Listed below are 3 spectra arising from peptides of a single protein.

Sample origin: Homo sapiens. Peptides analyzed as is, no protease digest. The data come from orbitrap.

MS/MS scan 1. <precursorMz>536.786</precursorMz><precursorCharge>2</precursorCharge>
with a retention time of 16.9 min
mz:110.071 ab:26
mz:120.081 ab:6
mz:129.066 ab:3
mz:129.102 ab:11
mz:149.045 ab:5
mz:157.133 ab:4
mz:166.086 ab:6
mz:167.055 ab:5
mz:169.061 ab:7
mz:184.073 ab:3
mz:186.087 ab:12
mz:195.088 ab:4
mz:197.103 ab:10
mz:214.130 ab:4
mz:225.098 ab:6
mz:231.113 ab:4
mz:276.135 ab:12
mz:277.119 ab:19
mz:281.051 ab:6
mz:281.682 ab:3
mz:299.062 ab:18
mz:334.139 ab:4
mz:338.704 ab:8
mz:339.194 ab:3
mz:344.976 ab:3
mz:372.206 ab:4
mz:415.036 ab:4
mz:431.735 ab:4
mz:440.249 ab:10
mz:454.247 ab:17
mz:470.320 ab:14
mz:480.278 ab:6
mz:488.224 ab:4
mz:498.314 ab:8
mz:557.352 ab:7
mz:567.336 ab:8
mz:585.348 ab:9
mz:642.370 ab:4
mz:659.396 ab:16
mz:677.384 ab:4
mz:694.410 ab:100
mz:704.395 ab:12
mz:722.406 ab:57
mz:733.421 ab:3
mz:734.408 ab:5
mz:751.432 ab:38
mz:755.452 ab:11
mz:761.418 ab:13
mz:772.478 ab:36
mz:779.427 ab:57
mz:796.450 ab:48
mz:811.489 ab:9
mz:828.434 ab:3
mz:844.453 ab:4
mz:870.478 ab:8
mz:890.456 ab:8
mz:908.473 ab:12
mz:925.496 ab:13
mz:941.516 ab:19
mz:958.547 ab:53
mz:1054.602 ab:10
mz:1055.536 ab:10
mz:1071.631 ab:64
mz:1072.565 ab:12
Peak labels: 166.09: y1 +F, 488.22: y4 +HGQ, 214.13: b2 +GR, 498.31: b5 +KGV, 585.35: b6 +S, 722.41: b7 +H, 779.43: b8 +G, 454.25: b9^2+ +Q, 276.14: y2-H2O, 277.12: y2-NH3, 334.14: y3-NH3, 197.10: b2-NH3, 567.34: b6-H2O, 704.40: b7-H2O, 761.42: b8-H2O, 890.46: b9-NH3, 470.32: a5, 557.35: a6, 694.41: a7, 751.43: a8, 1072.57: precursor, 110.07: imm. H, 120.08: imm. F
ID: GRKGVSHGQF (confidence 0.99)

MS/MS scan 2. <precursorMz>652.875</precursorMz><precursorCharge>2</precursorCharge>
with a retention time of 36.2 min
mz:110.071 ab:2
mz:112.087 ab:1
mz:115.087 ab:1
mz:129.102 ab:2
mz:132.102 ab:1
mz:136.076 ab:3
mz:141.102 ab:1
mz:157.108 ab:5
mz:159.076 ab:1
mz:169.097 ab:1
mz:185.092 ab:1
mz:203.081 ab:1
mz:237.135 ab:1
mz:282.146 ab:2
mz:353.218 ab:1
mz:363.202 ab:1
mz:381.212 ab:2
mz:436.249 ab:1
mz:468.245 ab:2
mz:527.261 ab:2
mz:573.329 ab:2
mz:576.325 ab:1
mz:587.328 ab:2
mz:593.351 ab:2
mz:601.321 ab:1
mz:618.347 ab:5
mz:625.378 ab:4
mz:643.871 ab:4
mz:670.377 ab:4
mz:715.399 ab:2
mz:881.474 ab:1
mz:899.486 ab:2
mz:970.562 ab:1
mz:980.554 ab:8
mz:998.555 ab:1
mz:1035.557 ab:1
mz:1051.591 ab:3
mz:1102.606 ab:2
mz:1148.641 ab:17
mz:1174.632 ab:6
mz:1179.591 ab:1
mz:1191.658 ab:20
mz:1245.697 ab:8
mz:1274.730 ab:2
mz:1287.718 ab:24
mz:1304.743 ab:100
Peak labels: 132.10: y1 +L, 573.33: y6, 670.38: y7 +P, 980.55: y10 +PGR, 1051.59: y11 +A, 1148.64: y12 +P, 1102.61: b11, 587.33: b12^2+ +A, 237.14: b2-NH3, 618.35: b6-NH3, 715.40: b7-NH3, 899.49: b9-NH3, 998.56: b10-NH3, 643.87: precursor-H2O^2+, 1304.74: precursor, 282.15: internal PPS, 381.21: internal PPSV, 468.25: internal PPSVS, 576.33: internal PAPGRP, 112.09: imm. R-NH3
ID: RPAPGRPPSVSAL (confidence 0.99)

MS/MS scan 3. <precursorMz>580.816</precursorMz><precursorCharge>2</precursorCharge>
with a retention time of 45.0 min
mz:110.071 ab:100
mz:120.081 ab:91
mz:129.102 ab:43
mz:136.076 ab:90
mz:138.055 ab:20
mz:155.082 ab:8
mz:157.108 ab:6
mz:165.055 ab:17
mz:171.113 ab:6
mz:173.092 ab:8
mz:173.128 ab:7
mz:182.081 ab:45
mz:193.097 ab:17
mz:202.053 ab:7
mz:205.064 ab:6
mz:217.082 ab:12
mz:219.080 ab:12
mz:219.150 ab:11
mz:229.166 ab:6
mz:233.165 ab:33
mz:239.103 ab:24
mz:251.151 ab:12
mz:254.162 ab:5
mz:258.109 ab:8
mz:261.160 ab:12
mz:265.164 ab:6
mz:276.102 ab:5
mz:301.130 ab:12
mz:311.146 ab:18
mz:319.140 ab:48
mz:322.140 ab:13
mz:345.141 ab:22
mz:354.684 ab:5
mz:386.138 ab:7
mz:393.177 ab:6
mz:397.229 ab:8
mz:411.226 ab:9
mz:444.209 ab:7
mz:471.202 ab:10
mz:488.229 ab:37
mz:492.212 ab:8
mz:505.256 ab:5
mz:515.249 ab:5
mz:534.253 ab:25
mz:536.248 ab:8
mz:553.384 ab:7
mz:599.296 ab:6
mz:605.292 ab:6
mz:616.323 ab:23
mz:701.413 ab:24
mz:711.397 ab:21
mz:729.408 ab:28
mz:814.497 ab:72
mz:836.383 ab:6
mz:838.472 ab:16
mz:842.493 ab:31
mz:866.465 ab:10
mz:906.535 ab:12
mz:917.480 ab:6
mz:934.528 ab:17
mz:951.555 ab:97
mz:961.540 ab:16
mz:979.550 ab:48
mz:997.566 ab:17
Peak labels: 182.08: y1 +Y, 319.14: y2 +H, 488.23: b4, 616.32: b5 +K, 729.41: b6 +L, 842.49: b7 +L, 979.55: b8 +H, 301.13: y2-H2O, 471.20: b4-NH3, 599.30: b5-NH3, 711.40: b6-H2O, 961.54: b8-H2O, 701.41: a6, 814.50: a7, 951.56: a8, 110.07: imm. H, 136.08: imm. Y
ID: RCLDKLLHY (confidence 0.99)

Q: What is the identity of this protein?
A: Alpha-1,3-mannosyl-glycoprotein 2-beta-N-acetylglucosaminyltransferase (MGAT1, P26572).

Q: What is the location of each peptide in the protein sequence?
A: RPAPGRPPSVSAL (31-43), RCLDKLLHY (120-128), GRKGVSHGQF (315-324).

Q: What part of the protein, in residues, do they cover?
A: 7% coverage, from 32 of 445 residues.